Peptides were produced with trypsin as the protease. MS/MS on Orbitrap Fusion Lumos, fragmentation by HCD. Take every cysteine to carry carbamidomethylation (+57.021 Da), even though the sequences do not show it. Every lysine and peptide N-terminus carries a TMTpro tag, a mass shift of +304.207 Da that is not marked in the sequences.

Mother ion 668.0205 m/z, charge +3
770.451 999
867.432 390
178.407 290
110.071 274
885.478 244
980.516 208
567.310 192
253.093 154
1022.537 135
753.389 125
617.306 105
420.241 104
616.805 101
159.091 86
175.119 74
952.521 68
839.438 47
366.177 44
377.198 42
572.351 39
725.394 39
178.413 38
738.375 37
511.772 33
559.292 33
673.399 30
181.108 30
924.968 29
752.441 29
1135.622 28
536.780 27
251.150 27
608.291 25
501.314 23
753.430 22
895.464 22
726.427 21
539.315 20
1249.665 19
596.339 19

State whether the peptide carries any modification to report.
No, none to report.

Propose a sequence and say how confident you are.
DFWNLHDPTALNVR
Conf.: 99%

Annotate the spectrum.
110.071: Imm-H
159.091: Imm-W
175.119: y1
251.150: internal-LH
253.093: internal-HD
366.177: internal-LHD
420.241: b1
501.314: y4
511.772: y9^2
539.315: a2
559.292: b6^2
567.310: b2
572.351: y5
596.339: internal-PTALNV
608.291: b7-NH3^2
616.805: b7^2
617.306: b7^2 M+1
673.399: y6
725.394: a3
752.441: y7-H2O
753.389: b3
753.430: y7-NH3
770.451: y7
839.438: a4
867.432: b4
885.478: y8
952.521: a5
980.516: b5
1022.537: y9
1135.622: y10
1249.665: y11

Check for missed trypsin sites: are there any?
No, none.

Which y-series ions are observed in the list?
y1, y4, y5, y6, y7, y8, y9, y10 and y11.